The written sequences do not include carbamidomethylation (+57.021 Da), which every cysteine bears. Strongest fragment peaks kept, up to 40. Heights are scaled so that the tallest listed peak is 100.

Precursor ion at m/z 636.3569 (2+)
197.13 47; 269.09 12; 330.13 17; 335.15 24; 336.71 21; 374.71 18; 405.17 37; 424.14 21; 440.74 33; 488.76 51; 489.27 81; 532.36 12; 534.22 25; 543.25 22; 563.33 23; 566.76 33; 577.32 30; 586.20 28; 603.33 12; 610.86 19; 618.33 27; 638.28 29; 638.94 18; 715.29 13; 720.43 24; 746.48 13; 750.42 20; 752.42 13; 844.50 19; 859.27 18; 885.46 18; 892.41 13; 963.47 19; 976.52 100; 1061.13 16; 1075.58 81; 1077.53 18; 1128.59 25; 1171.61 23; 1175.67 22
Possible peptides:
1. VPVPESVNFKR, probability 0.90
Calculated mass: 1270.7034 Da
Precursor error: -3.2 ppm
Bonds covered: 3 of 10
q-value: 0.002
Labelled peaks:
197.13 47 "b2"; 269.09 12 "unassigned"; 330.13 17 "unassigned"; 335.15 24 "unassigned"; 336.71 21 "unassigned"; 374.71 18 "unassigned"; 405.17 37 "unassigned"; 424.14 21 "unassigned"; 440.74 33 "unassigned"; 488.76 51 "y8^2"; 489.27 81 "unassigned"; 532.36 12 "unassigned"; 534.22 25 "unassigned"; 543.25 22 "unassigned"; 563.33 23 "unassigned"; 566.76 33 "unassigned"; 577.32 30 "unassigned"; 586.20 28 "unassigned"; 603.33 12 "unassigned"; 610.86 19 "unassigned"; 618.33 27 "unassigned"; 638.28 29 "unassigned"; 638.94 18 "unassigned"; 715.29 13 "unassigned"; 720.43 24 "unassigned"; 746.48 13 "unassigned"; 750.42 20 "y6"; 752.42 13 "unassigned"; 844.50 19 "unassigned"; 859.27 18 "unassigned"; 885.46 18 "unassigned"; 892.41 13 "unassigned"; 963.47 19 "unassigned"; 976.52 100 "y8"; 1061.13 16 "unassigned"; 1075.58 81 "y9"; 1077.53 18 "unassigned"; 1128.59 25 "unassigned"; 1171.61 23 "unassigned"; 1175.67 22 "unassigned"

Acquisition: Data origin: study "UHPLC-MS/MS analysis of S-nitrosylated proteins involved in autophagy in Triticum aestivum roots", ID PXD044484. The sample analysed here came from Triticum aestivum. The protease used was trypsin. Mass spectrometer used: timsTOF Pro 2.